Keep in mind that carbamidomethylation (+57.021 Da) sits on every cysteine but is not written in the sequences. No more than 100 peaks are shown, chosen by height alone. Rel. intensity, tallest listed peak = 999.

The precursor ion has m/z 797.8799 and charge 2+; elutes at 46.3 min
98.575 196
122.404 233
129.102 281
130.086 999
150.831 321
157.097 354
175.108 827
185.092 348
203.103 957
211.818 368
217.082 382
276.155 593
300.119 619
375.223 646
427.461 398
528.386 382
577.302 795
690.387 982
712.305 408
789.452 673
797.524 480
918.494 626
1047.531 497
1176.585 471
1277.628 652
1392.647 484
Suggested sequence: TTDTEEEVLAMVEK, probability 0.99
Chemical formula: C66H111N15O28S; Precursor mass error: +0.6 ppm; Intensity explained: 78%; Bonds covered: 10 of 13; Measured neutral mass: 1593.745 Da; Order not shown by the fragments: A10-M11, E13-K14
Annotated peaks: 129.10 = y1-H2O, 130.09 = y1-NH3, 175.11 = a2, 185.09 = b2-H2O, 203.10 = b2, 217.08 = internal TD, 276.16 = y2, 300.12 = b3-H2O, 375.22 = y3, 577.30 = y5, 690.39 = y6, 789.45 = y7, 918.49 = y8, 1047.53 = y9, 1176.59 = y10, 1277.63 = y11, 1392.65 = y12

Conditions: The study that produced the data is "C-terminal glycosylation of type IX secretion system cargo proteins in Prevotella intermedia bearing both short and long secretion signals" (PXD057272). Source organism: Prevotella intermedia ATCC 25611 = DSM 20706. Conditions of this sample: strain: ATCC 25611; medium: brain-heart infusion and tryptic soy broth with hemin, vitamin K and cysteine; time: 24 h growth. The digesting enzyme was trypsin. Measured on Orbitrap Fusion Lumos.